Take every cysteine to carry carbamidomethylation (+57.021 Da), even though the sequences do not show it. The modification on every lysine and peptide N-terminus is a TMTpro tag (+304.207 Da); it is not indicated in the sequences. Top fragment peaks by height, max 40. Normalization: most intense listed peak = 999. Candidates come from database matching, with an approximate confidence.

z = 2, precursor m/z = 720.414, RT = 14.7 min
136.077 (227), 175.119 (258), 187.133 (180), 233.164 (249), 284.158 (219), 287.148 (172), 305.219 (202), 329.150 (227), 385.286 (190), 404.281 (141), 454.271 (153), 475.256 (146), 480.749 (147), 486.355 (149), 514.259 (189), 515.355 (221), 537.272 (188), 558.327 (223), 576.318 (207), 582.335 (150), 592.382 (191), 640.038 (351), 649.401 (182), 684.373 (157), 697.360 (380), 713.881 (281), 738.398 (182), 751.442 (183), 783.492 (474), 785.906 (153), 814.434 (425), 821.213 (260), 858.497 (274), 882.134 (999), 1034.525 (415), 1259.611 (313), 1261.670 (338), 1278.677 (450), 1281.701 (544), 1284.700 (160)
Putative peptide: PLLDDFLFR
Estimated confidence: 0.65
Alternatives: none found
Observed mass: 1438.813 Da
Annotated peaks: 697.360 (y5); 858.497 (b5); 175.119 (y1); 515.355 (b2); 582.335 (y4)

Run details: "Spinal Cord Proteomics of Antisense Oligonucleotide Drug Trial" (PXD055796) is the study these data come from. The sample was taken from Homo sapiens. Sample conditions: run type: fraction series; material: spinal cord tissue; extract: high-pH reversed-phase peptide fraction; fraction: 23. Digestion: trypsin. Note that the data were acquired on Orbitrap Astral with HCD fragmentation.